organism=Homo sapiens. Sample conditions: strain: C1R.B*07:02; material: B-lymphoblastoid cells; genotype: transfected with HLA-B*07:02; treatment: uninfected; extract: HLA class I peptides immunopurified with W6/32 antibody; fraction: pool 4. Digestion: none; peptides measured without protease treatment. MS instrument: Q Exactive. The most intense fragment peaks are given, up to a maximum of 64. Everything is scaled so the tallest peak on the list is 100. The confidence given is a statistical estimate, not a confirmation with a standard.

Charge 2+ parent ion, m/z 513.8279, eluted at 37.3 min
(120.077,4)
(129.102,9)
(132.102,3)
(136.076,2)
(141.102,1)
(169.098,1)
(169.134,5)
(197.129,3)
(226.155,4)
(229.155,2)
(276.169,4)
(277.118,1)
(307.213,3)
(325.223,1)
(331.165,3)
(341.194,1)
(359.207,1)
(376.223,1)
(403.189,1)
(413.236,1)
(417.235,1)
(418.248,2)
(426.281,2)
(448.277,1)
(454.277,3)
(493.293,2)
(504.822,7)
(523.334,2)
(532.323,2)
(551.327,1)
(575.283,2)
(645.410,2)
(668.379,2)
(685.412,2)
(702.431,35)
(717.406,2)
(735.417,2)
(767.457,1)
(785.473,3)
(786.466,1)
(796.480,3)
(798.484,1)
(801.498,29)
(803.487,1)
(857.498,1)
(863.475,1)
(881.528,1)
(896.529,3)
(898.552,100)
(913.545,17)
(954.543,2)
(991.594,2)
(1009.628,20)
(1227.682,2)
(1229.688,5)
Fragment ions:
- 132.102: y1 +L
- 376.223: y3 +PF
- 532.323: y4 +R
- 645.410: y5 +I
- 702.431: y6 +G
- 801.498: y7 +V
- 898.552: y8 +P
- 226.155: b2 +KP
- 325.223: b3 +V
- 448.277: b8 2+
- 881.528: y8-NH3
- 307.213: b3-H2O
- 504.822: p-H2O 2+
- 169.134: int(PV-CO)
- 197.129: int(PV)
- 426.281: int(VGIR)
- 523.334: int(PVGIR)
Candidates:
* KPVGIRPFL (very strong, 99%)
Modifications: none
Formula: C50H83N13O10
Monoisotopic mass: 1025.6386 Da
Mass error: +2.6 ppm
Intensity explained: 63%
Bond coverage: 7 of 8
Protein match: Inositol 1,4,5-trisphosphate-gated calcium channel ITPR2 (ITPR2, Q14571)
Location: 2283-2291
Another precursor seems to contribute: SPRIPPSQF/2 at m/z 514.78, with b3 341.194, b4 454.277, b5 551.327, y5 575.283, b7 735.417, b8 863.475